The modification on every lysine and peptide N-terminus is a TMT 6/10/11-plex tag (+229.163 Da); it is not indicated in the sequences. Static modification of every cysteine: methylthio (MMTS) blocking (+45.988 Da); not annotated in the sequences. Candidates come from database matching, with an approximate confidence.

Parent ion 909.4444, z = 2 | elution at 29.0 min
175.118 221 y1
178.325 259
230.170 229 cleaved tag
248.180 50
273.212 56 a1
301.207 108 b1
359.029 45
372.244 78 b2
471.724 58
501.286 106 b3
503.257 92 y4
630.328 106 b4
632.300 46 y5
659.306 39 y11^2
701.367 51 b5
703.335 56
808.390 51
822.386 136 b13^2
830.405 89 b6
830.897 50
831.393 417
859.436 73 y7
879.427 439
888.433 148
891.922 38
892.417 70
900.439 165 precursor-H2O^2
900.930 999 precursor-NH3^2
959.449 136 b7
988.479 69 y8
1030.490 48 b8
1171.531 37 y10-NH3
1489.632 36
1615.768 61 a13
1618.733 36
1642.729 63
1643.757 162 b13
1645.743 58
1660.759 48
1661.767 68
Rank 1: AAEEAEEAREQAER
Posterior probability: 0.99
Elemental formula: C70[13C]4H121N22[15N]O30; Calculated mass: 1816.8754 Da; Error: -0.6 ppm; Explained intensity: 61%; Cleavages seen: 11 of 13; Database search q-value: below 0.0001; Source protein: Plectin (Plec, Q9QXS1); Protein positions: 2234-2247; Precursor neutral mass: 1816.874 Da

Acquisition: The sample comes from Mus musculus. Cleaved with trypsin. The mass spectrometer was Orbitrap Fusion Lumos.